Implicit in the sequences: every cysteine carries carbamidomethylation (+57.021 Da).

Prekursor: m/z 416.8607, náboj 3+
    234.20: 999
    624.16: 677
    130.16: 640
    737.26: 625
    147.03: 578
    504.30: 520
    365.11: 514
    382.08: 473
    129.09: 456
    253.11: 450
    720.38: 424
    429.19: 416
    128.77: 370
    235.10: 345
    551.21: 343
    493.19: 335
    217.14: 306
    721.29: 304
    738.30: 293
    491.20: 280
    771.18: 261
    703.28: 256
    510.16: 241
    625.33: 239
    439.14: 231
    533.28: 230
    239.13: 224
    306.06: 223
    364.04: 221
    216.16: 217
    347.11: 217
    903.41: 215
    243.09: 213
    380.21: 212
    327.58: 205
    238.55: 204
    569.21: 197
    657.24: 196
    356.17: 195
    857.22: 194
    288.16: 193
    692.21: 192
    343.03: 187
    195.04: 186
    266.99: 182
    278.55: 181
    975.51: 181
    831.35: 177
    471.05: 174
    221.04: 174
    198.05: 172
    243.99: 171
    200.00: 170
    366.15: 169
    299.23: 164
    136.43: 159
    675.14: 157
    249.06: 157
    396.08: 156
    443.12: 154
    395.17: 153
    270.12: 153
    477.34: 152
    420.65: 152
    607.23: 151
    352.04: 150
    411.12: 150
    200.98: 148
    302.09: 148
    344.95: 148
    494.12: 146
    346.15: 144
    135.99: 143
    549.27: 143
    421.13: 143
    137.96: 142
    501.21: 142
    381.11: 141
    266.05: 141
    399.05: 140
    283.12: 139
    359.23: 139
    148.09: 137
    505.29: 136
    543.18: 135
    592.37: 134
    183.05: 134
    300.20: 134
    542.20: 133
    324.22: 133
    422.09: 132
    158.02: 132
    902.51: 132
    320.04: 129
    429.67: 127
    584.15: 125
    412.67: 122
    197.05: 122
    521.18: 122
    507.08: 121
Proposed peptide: FDEHGANLMSK
Match confidence: 99%
Modifications: none
Chemical formula: C53H81N15O18S
Cleavages seen: 8 of 10
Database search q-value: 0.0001
From protein: Peptidase M16C associated (Tery_1179, Q116N7)
Location: 725-735
Order taken from the database: D2-E3, G5-A6
Peak assignments: y1 (147.03); y2 (234.20); y3 (365.11); y5 (592.37); y7 (720.38); y8 (857.22); y8^2 (429.19); y10^2 (551.21); b6 (657.24); b7 (771.18); y1-18 (129.09); y3 iso1 (366.15)

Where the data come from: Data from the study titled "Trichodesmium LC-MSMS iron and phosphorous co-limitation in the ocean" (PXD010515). Organism: Trichodesmium erythraeum IMS101. The sample: strain: IMS101. Cleaved with trypsin. Measured on Orbitrap Fusion. Fragment tolerance: 0.5 m/z.